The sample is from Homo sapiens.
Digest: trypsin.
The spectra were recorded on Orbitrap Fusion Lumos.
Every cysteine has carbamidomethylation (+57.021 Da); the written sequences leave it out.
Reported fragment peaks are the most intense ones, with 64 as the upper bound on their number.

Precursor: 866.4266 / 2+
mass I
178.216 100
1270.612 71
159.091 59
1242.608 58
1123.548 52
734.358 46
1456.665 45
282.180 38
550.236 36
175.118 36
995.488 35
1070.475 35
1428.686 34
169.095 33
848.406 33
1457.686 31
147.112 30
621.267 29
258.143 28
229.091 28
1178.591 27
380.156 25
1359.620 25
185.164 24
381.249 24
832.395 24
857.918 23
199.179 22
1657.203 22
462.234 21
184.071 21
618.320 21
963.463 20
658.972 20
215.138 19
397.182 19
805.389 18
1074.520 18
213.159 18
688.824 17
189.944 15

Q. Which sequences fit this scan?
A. LLERPCPEQFWEK
Match confidence: 99%

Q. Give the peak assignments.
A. 147.112 is y1+, 159.091 is Imm-W, 199.179 is a2+, 258.143 is y2-H2O+, 462.234 is y3+, 688.824 is y10++, 848.406 is y6-H2O+, 857.918 is precursor-NH3++, 963.463 is y7+, 995.488 is b8+, 1123.548 is b9+, 1270.612 is b10+, 1359.620 is y10-NH3+

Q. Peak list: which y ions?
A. y1, y3, y7 and y10.

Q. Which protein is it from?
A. Ankyrin repeat domain-containing protein 33B (ANKRD33B, A6NCL7), residues 246 to 258.

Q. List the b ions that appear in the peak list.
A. b8, b9 and b10.